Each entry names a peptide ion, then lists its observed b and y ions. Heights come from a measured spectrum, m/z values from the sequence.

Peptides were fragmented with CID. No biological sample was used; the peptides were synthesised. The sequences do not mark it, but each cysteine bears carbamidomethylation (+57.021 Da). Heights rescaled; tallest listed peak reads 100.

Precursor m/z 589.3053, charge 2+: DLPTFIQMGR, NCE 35
- 175.119 / 2 y1
- 229.118 / 3 b2
- 232.140 / 1 y2
- 326.171 / 1 b3
- 363.181 / 2 y3
- 376.200 / 1 y6²⁺
- 427.219 / 2 b4
- 475.250 / 100 y8²⁺
- 491.239 / 5 y4
- 531.792 / 6 y9²⁺
- 574.287 / 7 b5
- 604.324 / 6 y5
- 687.371 / 4 b6
- 751.392 / 3 y6
- 815.430 / 1 b7
- 852.440 / 2 y7
- 946.470 / 1 b8
- 949.492 / 8 y8
- 1003.492 / 2 b9
- 1062.576 / 1 y9

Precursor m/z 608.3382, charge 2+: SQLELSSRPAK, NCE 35
- 216.098 / 41 b2
- 218.150 / 2 y2
- 315.203 / 26 y3
- 323.188 / 1 y6²⁺
- 329.182 / 22 b3
- 379.730 / 4 y7²⁺
- 444.251 / 5 y8²⁺
- 451.241 / 2 b8²⁺
- 458.225 / 22 b4
- 471.304 / 13 y4
- 499.767 / 3 b9²⁺
- 500.793 / 69 y9²⁺
- 535.285 / 3 b10²⁺
- 558.336 / 37 y5
- 564.822 / 7 y10²⁺
- 571.309 / 14 b5
- 645.368 / 100 y6
- 658.341 / 3 b6
- 745.373 / 1 b7
- 758.452 / 92 y7
- 887.495 / 82 y8
- 901.474 / 54 b8
- 998.527 / 1 b9
- 1000.579 / 66 y9
- 1069.564 / 17 b10
- 1128.637 / 1 y10

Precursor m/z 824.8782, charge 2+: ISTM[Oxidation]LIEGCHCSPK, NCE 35
- 244.166 / 4 y2
- 302.171 / 1 b3
- 331.198 / 8 y3
- 423.173 / 3 y7²⁺
- 449.206 / 16 b4
- 487.695 / 3 y8²⁺
- 491.228 / 22 y4
- 544.237 / 9 y9²⁺
- 562.291 / 17 b5
- 600.779 / 5 y10²⁺
- 628.287 / 21 y5
- 674.296 / 20 y11²⁺
- 675.375 / 12 b6
- 703.299 / 2 b12²⁺
- 724.820 / 25 y12²⁺
- 751.825 / 4 b13²⁺
- 768.336 / 34 y13²⁺
- 788.318 / 33 y6
- 804.417 / 11 b7
- 845.339 / 85 y7
- 861.439 / 1 b8
- 974.382 / 100 y8
- 1021.469 / 5 b9
- 1087.466 / 50 y9
- 1158.528 / 13 b10
- 1200.550 / 18 y10
- 1318.559 / 14 b11
- 1347.585 / 3 y11
- 1405.591 / 17 b12
- 1502.644 / 2 b13

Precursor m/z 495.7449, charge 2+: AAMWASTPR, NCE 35
- 143.081 / 1 b2
- 175.119 / 3 y1
- 266.148 / 1 y5²⁺
- 272.172 / 29 y2
- 274.122 / 12 b3
- 359.188 / 4 y6²⁺
- 373.219 / 27 y3
- 424.708 / 88 y7²⁺
- 460.201 / 96 b4
- 460.226 / 96 y8²⁺
- 460.251 / 96 y4
- 531.238 / 100 b5
- 531.289 / 100 y5
- 618.270 / 16 b6
- 717.368 / 53 y6
- 719.318 / 16 b7
- 816.371 / 1 b8
- 848.408 / 6 y7
- 919.445 / 1 y8

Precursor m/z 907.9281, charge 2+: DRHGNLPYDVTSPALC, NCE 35
- 272.135 / 1 b2
- 292.133 / 6 y2
- 363.170 / 1 y3
- 409.194 / 2 b3
- 460.222 / 32 y4
- 466.216 / 1 b4
- 477.233 / 1 b8²⁺
- 534.747 / 4 b9²⁺
- 547.254 / 10 y5
- 580.259 / 5 b5
- 584.281 / 2 b10²⁺
- 634.805 / 2 b11²⁺
- 648.302 / 5 y6
- 678.321 / 6 b12²⁺
- 693.343 / 36 b6
- 726.847 / 5 b13²⁺
- 747.371 / 9 y7
- 762.365 / 49 b14²⁺
- 772.364 / 3 y14²⁺
- 790.395 / 2 b7
- 818.908 / 100 b15²⁺
- 850.415 / 14 y15²⁺
- 862.398 / 3 y8
- 953.459 / 9 b8
- 1025.461 / 1 y9
- 1068.486 / 35 b9
- 1122.514 / 25 y10
- 1167.554 / 21 b10
- 1235.598 / 3 y11
- 1268.602 / 14 b11
- 1349.641 / 1 y12
- 1355.634 / 21 b12
- 1406.662 / 3 y13
- 1452.687 / 1 b13
- 1523.724 / 5 b14
- 1543.721 / 4 y14
- 1636.808 / 2 b15
- 1699.822 / 1 y15

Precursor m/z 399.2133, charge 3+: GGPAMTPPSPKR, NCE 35
- 115.050 / 1 b2
- 152.111 / 1 y2²⁺
- 175.119 / 1 y1
- 212.103 / 10 b3
- 244.153 / 1 y4²⁺
- 283.140 / 26 b4
- 292.679 / 1 y5²⁺
- 303.214 / 1 y2
- 341.206 / 36 y6²⁺
- 391.730 / 97 y7²⁺
- 400.267 / 1 y3
- 414.181 / 26 b5
- 457.250 / 100 y8²⁺
- 487.299 / 1 y4
- 492.768 / 24 y9²⁺
- 511.260 / 1 b11²⁺
- 515.228 / 7 b6
- 541.295 / 24 y10²⁺
- 584.352 / 1 y5
- 612.281 / 1 b7
- 681.404 / 1 y6
- 782.452 / 1 y7

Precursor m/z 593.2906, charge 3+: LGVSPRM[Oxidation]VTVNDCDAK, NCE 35
- 171.113 / 2 b2
- 218.150 / 6 y2
- 247.107 / 2 y4²⁺
- 270.181 / 6 b3
- 304.621 / 3 y5²⁺
- 333.177 / 7 y3
- 357.213 / 5 b4
- 361.642 / 2 y6²⁺
- 379.205 / 2 b7²⁺
- 411.177 / 4 y7²⁺
- 428.739 / 8 b8²⁺
- 454.266 / 6 b5
- 479.263 / 25 b9²⁺
- 493.208 / 8 y4
- 511.235 / 12 y9²⁺
- 528.797 / 15 b10²⁺
- 584.752 / 72 y10²⁺
- 585.819 / 5 b11²⁺
- 608.234 / 12 y5
- 610.367 / 6 b6
- 643.332 / 7 b12²⁺
- 711.329 / 54 y12²⁺
- 722.277 / 39 y6
- 723.347 / 18 b13²⁺
- 754.845 / 100 y13²⁺
- 757.403 / 14 b7
- 780.861 / 19 b14²⁺
- 804.379 / 50 y14²⁺
- 816.379 / 9 b15²⁺
- 821.346 / 16 y7
- 832.890 / 51 y15²⁺
- 856.471 / 3 b8
- 922.393 / 7 y8
- 957.519 / 10 b9
- 1021.462 / 4 y9
- 1056.587 / 7 b10
- 1324.598 / 1 y11
- 1445.688 / 1 b13

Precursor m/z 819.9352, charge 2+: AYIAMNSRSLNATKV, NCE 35
- 235.108 / 4 b2
- 246.181 / 11 y2
- 347.229 / 8 y3
- 348.192 / 31 b3
- 418.266 / 24 y4
- 419.229 / 22 b4
- 488.283 / 5 y9²⁺
- 497.742 / 4 b9²⁺
- 532.309 / 31 y5
- 545.304 / 9 y10²⁺
- 550.269 / 14 b5
- 554.284 / 4 b10²⁺
- 610.824 / 6 y11²⁺
- 611.306 / 22 b11²⁺
- 645.393 / 15 y6
- 646.343 / 83 y12²⁺
- 646.824 / 83 b12²⁺
- 664.312 / 6 b6
- 697.348 / 55 b13²⁺
- 702.885 / 52 y13²⁺
- 732.425 / 32 y7
- 751.344 / 5 b7
- 761.396 / 33 b14²⁺
- 784.417 / 98 y14²⁺
- 888.526 / 9 y8
- 907.445 / 40 b8
- 975.558 / 17 y9
- 994.477 / 22 b9
- 1089.601 / 22 y10
- 1107.562 / 73 b10
- 1220.642 / 35 y11
- 1221.604 / 75 b11
- 1291.679 / 27 y12
- 1292.642 / 100 b12
- 1393.689 / 100 b13
- 1404.763 / 2 y13

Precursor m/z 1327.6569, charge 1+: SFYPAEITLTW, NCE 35
- 398.171 / 1 b3
- 495.224 / 1 b4
- 566.261 / 3 b5
- 633.361 / 1 y5
- 695.304 / 21 b6
- 762.403 / 6 y6
- 808.388 / 55 b7
- 909.435 / 36 b8
- 930.493 / 30 y8
- 1022.519 / 88 b9
- 1093.556 / 21 y9
- 1123.567 / 100 b10

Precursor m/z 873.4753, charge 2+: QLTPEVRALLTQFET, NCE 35
- 242.150 / 1 b2
- 249.108 / 1 y2
- 343.198 / 17 b3
- 396.177 / 15 y3
- 412.735 / 1 b7²⁺
- 440.250 / 1 b4
- 504.795 / 3 b9²⁺
- 524.235 / 17 y4
- 561.338 / 1 b10²⁺
- 569.293 / 4 b5
- 589.332 / 2 y10²⁺
- 625.283 / 42 y5
- 668.361 / 5 b6
- 675.891 / 14 b12²⁺
- 702.380 / 23 y12²⁺
- 738.367 / 25 y6
- 749.425 / 41 b13²⁺
- 752.904 / 23 y13²⁺
- 809.446 / 5 y14²⁺
- 813.946 / 100 b14²⁺
- 824.462 / 9 b7
- 851.451 / 15 y7
- 895.500 / 8 b8
- 922.488 / 5 y8
- 1008.584 / 47 b9
- 1078.589 / 17 y9
- 1121.668 / 90 b10
- 1177.658 / 11 y10
- 1222.715 / 39 b11
- 1306.700 / 1 y11
- 1350.774 / 28 b12
- 1403.753 / 63 y12
- 1497.842 / 5 b13
- 1504.801 / 20 y13